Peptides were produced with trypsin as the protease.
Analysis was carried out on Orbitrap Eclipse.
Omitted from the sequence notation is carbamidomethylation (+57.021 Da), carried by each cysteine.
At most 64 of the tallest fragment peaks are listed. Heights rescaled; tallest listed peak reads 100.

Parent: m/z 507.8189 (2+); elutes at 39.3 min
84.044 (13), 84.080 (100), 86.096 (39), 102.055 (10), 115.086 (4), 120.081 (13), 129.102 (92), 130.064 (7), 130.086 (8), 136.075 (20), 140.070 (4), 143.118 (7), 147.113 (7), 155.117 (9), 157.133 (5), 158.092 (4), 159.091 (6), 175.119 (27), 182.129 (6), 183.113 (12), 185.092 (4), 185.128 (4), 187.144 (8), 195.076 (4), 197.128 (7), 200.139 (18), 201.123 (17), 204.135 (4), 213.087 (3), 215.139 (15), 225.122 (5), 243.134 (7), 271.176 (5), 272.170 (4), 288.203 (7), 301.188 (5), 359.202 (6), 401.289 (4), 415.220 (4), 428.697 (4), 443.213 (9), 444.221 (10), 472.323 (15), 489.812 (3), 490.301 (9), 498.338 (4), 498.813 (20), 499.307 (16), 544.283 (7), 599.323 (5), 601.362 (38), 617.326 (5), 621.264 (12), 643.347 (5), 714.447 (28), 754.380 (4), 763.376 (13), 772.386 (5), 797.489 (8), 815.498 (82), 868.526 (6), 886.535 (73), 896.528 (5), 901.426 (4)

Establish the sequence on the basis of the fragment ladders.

In neutral form, the 2+ precursor at m/z 507.8189 has a mass of 1013.623 Da.

Reading the y ions from the C-terminus, with water plus a proton (19.018) as the start:
y1 175.119: +156.101 = R
y2 288.203: +113.084 = L/I
y3 401.289: +113.086 = L/I
y4 472.323: +71.034 = A
y5 601.362: +129.039 = E
y6 714.447: +113.085 = L/I
y7 815.498: +101.051 = T
y8 886.535: +71.037 = A
Intact peptide (MH+) less the final y ion: 128.10 = K

b-ion series, N-terminus onward, starting at 1.007 (a proton):
b2 200.139: +199.132 = tentatively A + K, order unknown
b3 301.188: +101.049 = T

The peptide comes out as KATIEAILR, calculated mass 1013.623 Da. The ladders do not distinguish L from I.

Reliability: almost certain
Identified fragments: 84.044 is Imm-E-H2O | 84.080 is Imm-K-NH3 | 86.096 is Imm-L/I | 102.055 is Imm-E | 157.133 is AI-CO internal | 158.092 is y1-NH3 | 175.119 is y1 | 182.129 is b2-H2O | 183.113 is b2-NH3 | 185.128 is AI internal | 187.144 is TI-CO internal | 197.128 is TI-H2O internal | 200.139 is b2 | 215.139 is TI internal | 225.122 is IE-H2O internal | 243.134 is IE internal | 271.176 is y2-NH3 | 288.203 is y2 | 301.188 is b3 | 401.289 is y3 | 415.220 is ATIE internal | 472.323 is y4 | 498.813 is precursor-H2O^2 | 499.307 is precursor-NH3^2 | 601.362 is y5 | 714.447 is y6 | 797.489 is y7-H2O | 815.498 is y7 | 868.526 is y8-H2O | 886.535 is y8